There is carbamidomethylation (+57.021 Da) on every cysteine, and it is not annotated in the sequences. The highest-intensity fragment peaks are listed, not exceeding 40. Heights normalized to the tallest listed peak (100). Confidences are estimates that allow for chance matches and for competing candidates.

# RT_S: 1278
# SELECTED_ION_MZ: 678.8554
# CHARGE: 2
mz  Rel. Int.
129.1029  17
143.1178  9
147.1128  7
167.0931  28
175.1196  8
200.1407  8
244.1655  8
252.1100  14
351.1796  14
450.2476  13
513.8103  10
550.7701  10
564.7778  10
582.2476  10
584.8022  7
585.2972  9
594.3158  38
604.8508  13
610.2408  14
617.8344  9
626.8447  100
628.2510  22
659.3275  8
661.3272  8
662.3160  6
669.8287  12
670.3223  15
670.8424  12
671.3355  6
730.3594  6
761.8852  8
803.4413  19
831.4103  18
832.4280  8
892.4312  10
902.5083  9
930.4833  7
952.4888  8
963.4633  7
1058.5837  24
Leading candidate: GLQQVTAHYSPR (fairly high, 90%)
PTMs: none | Precursor mass error: +1.2 ppm | Intensity explained: 13% | Bonds covered: 5 of 11 | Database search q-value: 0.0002 | Measured neutral mass: 1355.696 Da | Stretches of unproven order: G1-Q4, H8-P11
Assigned peaks: y1 at 175.12; y5 at 659.33; y6 at 730.36; y7 at 831.41; y8 at 930.48; y10-H2O++ at 584.80; y10-NH3++ at 585.30; a2 at 143.12

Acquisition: The enzyme used for digestion was trypsin. MS2 spectra: HCD, acquired on LTQ Orbitrap Elite.